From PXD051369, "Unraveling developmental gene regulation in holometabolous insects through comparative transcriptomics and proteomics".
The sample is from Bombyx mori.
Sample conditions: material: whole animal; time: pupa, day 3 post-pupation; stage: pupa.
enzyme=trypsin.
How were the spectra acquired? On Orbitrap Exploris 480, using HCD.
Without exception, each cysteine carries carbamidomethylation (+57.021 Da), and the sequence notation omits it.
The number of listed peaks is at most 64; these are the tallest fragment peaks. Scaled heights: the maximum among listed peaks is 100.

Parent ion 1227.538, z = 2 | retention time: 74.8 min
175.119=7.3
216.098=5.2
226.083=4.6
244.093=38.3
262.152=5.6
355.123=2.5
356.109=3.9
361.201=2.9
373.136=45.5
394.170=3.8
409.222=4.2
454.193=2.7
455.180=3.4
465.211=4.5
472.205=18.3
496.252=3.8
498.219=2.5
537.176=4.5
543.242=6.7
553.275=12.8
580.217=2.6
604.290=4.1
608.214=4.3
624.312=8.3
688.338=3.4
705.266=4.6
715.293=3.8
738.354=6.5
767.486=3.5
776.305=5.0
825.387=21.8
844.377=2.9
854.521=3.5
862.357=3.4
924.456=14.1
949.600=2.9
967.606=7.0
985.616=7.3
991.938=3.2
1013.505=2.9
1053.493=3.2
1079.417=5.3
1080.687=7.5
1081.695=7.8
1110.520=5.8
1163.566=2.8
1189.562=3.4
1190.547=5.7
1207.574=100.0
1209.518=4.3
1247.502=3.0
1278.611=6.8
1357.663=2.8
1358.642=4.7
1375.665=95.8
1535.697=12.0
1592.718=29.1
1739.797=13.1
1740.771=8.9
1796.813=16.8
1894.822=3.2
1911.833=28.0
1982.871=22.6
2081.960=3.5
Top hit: NEEVAN[+0.9840]GFGCPAPGEVSNAGSFSR
Certainty: 99%
PTMs: deamidation on N6
Theoretical neutral mass: 2453.0554 Da
Cleavages seen: 22 of 23
Source protein: Gasp (733010, Q1HPN5)
Position in protein: 147-170
Observed mass: 2453.061 Da
Order taken from the database: N1-E2
Fragment ions: 175.119 = y1 | 216.098 = a2 | 226.083 = b2-18 | 244.093 = b2 | 262.152 = y2 | 355.123 = b3-18 | 356.109 = b3-17 | 373.136 = b3 | 409.222 = y3 | 454.193 = b4-18 | 455.180 = b4-17 | 472.205 = b4 | 496.252 = y4 | 543.242 = b5 | 553.275 = y5 | 604.290 = y12^2 | 624.312 = y6 | 688.338 = y14^2 | 715.293 = b7 | 738.354 = y7 | 825.387 = y8 | 862.357 = b8 | 924.456 = y9 | 991.938 = y20^2 | 1053.493 = y10 | 1079.417 = b10 | 1110.520 = y11 | 1189.562 = y12-18 | 1190.547 = y12-17 | 1207.574 = y12 | 1247.502 = b12 | 1278.611 = y13 | 1357.663 = y14-18 | 1358.642 = y14-17 | 1375.665 = y14 | 1535.697 = y15 | 1592.718 = y16 | 1739.797 = y17 | 1796.813 = y18 | 1894.822 = y19-17 | 1911.833 = y19 | 1982.871 = y20